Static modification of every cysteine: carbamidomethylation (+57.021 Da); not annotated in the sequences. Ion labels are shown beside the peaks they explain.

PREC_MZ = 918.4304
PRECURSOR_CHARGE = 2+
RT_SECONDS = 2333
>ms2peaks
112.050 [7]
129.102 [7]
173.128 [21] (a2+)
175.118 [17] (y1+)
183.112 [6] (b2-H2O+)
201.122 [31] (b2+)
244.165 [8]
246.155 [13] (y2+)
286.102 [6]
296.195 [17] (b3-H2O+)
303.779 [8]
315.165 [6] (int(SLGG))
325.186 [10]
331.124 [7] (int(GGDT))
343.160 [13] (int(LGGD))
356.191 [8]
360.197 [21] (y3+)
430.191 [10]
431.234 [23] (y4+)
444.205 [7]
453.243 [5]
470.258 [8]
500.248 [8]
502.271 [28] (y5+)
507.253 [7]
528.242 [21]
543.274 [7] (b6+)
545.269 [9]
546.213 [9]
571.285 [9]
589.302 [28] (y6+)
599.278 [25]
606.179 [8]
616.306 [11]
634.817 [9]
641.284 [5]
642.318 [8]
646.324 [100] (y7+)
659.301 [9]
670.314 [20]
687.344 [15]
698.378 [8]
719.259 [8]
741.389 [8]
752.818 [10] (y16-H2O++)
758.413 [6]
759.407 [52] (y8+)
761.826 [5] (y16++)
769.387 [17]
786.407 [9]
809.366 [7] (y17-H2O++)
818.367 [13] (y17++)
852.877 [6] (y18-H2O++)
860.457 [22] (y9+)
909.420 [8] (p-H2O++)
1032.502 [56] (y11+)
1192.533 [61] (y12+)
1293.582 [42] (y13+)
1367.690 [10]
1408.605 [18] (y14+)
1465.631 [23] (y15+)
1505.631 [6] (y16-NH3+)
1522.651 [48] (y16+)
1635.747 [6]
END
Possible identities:
1. ISLGGDTCDGTLGSAANAR (confidence 0.99)
Molecular formula: C72H122N24O30S
Monoisotopic mass: 1834.8479 Da
Matched intensity: 68%
Bonds covered: 16 of 18
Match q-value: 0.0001
Measured neutral mass: 1834.846 Da
Stretches of unproven order: I1-S2, D9-G10

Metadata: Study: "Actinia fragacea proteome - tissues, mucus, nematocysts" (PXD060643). This sample is of Actinia fragacea origin. Recorded for this sample: extract: SDT buffer protein extract, trypsin digest. Cleavage enzyme: trypsin. Fragmentation by HCD; spectra measured on Q Exactive HF.